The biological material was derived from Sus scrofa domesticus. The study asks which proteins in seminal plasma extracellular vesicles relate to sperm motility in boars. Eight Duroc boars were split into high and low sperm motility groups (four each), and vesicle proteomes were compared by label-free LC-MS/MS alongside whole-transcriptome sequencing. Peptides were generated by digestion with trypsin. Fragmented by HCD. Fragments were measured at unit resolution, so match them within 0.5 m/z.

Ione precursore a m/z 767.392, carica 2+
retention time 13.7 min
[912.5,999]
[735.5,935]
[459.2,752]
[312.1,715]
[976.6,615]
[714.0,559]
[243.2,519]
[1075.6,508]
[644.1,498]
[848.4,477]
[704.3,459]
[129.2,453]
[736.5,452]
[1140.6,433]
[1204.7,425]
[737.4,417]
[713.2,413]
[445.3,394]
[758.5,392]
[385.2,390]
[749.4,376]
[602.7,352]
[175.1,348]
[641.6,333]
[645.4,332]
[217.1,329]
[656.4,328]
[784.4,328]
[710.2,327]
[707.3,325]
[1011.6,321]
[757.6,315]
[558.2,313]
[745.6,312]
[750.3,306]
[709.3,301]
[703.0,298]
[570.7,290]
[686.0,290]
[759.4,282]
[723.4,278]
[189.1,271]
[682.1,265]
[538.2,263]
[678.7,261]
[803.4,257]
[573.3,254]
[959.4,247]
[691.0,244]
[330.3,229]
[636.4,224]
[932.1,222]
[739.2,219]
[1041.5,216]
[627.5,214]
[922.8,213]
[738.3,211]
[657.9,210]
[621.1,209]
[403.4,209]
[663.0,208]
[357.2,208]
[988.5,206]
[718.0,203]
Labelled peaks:
175.1  y1
445.3  y4
573.3  y5
848.4  y7
976.6  y8
1075.6  y9
1204.7  y10
217.1  b2
330.3  b3
459.2  b4
558.2  b5
357.2  y3-NH3
312.1  b3-H2O
189.1  a2
758.5  prec-H2O++
Matches:
#1 DTIEVQQM[+15.9949]KAQAR [99%]
PTMs: oxidation on M8; Elemental formula: C62H108N20O23S; Calculated monoisotopic mass: 1532.7617 Da; Matched intensity: 27%; Bonds covered: 8 of 12; Peptide ends: one end was not made by the enzyme